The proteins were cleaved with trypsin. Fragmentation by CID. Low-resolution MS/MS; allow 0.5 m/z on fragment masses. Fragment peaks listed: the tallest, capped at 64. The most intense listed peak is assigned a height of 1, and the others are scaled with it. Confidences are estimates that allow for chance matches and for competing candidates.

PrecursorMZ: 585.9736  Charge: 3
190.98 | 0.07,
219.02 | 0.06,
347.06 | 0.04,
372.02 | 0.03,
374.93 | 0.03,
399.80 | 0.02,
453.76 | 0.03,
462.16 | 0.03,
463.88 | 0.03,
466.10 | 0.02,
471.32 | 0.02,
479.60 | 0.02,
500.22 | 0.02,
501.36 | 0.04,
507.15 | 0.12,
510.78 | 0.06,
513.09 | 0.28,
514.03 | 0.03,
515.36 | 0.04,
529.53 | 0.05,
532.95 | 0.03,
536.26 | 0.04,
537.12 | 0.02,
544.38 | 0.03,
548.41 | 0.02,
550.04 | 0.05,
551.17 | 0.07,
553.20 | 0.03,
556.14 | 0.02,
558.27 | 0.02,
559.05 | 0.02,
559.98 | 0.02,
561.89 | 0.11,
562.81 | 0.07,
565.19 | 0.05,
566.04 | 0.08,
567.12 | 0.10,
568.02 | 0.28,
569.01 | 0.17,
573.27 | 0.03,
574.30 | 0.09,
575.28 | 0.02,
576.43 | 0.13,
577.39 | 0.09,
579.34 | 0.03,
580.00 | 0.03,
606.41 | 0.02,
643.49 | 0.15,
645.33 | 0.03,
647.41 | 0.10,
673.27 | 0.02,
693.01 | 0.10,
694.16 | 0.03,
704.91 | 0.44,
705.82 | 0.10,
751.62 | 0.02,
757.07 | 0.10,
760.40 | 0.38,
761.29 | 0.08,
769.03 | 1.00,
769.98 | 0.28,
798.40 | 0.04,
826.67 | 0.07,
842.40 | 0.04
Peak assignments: y12++ (643.49), y14++ (757.07), y13++ (693.01), y8 (798.40), y5 (573.27), b3 (372.02), y9++ (463.88), y8++ (399.80)
Best match: NEQVDIMKPGAVVEAR (confidence 0.95)
PTMs: none; Chemical formula: C74H126N22O25S; Precursor error: +0.3 ppm; Intensity explained: 9%; Cleavages seen: 6 of 15